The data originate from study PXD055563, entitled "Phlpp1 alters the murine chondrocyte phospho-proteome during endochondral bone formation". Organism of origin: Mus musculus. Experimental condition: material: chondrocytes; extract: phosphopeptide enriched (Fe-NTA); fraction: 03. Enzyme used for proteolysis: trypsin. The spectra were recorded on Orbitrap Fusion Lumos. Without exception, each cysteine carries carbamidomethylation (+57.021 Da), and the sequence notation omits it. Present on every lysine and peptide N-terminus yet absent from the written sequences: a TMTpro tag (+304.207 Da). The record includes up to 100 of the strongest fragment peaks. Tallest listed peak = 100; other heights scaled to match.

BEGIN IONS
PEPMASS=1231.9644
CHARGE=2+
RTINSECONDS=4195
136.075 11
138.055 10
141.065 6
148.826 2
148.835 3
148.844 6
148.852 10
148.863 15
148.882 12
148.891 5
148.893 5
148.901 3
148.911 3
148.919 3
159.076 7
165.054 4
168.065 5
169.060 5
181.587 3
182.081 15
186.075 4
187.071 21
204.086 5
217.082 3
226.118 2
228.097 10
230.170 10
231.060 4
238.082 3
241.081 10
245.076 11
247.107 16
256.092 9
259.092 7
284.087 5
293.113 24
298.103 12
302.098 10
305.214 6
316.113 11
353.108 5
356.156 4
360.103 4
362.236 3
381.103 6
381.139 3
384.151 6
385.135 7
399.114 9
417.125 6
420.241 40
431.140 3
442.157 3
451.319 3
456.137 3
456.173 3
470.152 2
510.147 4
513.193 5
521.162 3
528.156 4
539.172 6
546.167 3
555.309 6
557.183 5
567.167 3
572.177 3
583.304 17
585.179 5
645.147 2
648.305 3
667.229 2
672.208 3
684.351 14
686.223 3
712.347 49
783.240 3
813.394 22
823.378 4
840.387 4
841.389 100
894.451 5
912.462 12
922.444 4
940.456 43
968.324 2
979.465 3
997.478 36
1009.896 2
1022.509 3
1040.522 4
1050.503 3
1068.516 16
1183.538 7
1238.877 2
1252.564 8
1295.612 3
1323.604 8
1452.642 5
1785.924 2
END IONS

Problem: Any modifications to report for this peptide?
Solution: The answer is yes: phosphorylation on S9.

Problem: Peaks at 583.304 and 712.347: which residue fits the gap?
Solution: Measured gap 129.043 versus residue mass 129.043: a match to glutamate (E).

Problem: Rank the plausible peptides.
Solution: DYEEVGADS(+79.97)AEGDDEGEEY [secure, 99%]

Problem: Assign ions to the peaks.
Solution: y1 +Y 182.081, b1 +D 420.241, b2 +Y 583.304, b3 +E 712.347, b4 +E 841.389, b5 +V 940.456, b6 +G 997.478, b7 +A 1068.516, b8 +D 1183.538, y2-H2O 293.113, b4-H2O 823.378, b5-H2O 922.444, b6-H2O 979.465, b7-H2O 1050.503, b9-H3PO4 1252.564, b10-H3PO4 1323.604, b11-H3PO4 1452.642, a2 555.309, a3 684.351, a4 813.394, a5 912.462, a7 1040.522, int(AD-CO) 159.076, int(AD) 187.071, int(DE-CO) 217.082, int(DD) 231.060, int(EE-H2O) 241.081, int(DE) 245.076, int(EE) 259.092, int(EGD-H2O) 284.087, int(EGE-H2O) 298.103, int(EGD) 302.098, int(EGE) 316.113, int(DDE) 360.103, int(EGDD) 417.125, int(DEGE) 431.140, Y immonium 136.075, intact tag 305.214

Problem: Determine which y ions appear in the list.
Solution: y1.

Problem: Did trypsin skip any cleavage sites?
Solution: None were missed.